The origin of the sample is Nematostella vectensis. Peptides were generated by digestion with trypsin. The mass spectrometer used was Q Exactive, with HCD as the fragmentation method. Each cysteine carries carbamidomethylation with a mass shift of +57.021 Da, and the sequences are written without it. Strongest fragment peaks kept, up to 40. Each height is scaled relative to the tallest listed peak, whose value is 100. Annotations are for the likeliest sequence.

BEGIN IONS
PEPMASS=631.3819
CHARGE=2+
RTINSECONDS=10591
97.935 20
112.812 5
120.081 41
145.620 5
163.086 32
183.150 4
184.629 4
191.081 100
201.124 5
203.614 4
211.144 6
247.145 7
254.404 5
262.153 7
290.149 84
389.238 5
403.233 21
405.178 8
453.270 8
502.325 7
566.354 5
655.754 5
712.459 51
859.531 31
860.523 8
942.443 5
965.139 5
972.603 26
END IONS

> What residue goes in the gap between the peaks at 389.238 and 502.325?
Gap 113.087: leucine or isoleucine (L/I), residue mass 113.084.

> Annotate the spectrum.
191.081 -> b1 | 290.149 -> b2 | 712.459 -> y6 | 120.081 -> F immonium | 163.086 -> a1 | 859.531 -> y7 | 972.603 -> y8 | 403.233 -> b3 | 453.270 -> int PILE | 262.153 -> a2 | 502.325 -> y4 | 211.144 -> int PI | 566.354 -> int PILEL | 389.238 -> y3 | 183.150 -> int PI-CO

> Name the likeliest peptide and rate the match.
1. (carb)-FVLFPILELK, probable

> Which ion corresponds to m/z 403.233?
Peak at m/z 403.233, assigned b3: the first 3 residues (FVL), charge 1+.